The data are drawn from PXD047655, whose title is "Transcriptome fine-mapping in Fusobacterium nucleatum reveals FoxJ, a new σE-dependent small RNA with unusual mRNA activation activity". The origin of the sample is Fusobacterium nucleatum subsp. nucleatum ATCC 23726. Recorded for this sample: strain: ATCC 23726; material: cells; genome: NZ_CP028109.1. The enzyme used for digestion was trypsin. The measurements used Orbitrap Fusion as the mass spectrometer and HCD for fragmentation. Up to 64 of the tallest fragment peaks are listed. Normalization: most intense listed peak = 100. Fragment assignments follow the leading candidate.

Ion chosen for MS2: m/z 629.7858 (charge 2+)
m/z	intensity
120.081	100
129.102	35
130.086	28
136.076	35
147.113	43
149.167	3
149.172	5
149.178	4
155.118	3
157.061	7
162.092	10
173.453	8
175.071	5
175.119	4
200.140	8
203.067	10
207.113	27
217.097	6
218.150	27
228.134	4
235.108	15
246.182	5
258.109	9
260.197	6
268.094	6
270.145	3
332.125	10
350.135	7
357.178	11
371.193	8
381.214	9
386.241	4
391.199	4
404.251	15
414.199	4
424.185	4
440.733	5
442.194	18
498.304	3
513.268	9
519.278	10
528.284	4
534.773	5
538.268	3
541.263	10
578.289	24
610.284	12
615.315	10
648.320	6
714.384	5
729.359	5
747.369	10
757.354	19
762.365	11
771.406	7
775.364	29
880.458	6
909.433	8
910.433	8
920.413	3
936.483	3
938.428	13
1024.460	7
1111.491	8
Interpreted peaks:
m/z 147.113: y1 +K
m/z 246.182: y2 +V
m/z 404.251: y4 +GT
m/z 519.278: y5 +D
m/z 648.320: y6 +E
m/z 762.365: y7 +N
m/z 909.433: y8 +F
m/z 1024.460: y9 +D
m/z 1111.491: y10 +S
m/z 235.108: b2 +FS
m/z 350.135: b3 +D
m/z 129.102: y1-H2O
m/z 130.086: y1-NH3
m/z 386.241: y4-H2O
m/z 217.097: b2-H2O
m/z 332.125: b3-H2O
m/z 207.113: a2
m/z 175.071: int. SD-CO
m/z 203.067: int. SD
m/z 120.081: imm(F)
m/z 910.433: y8 M+1
Candidate: FSDFNEDGTVK [99%]
Modified residues: none
Monoisotopic mass: 1257.5513 Da
Error: +4.5 ppm
Share of listed intensity explained: 49%
Bond coverage: 9 of 10
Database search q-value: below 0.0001
Protein: Beta-eliminating lyase (tnaA, D5RF17)
Precursor neutral mass: 1257.557 Da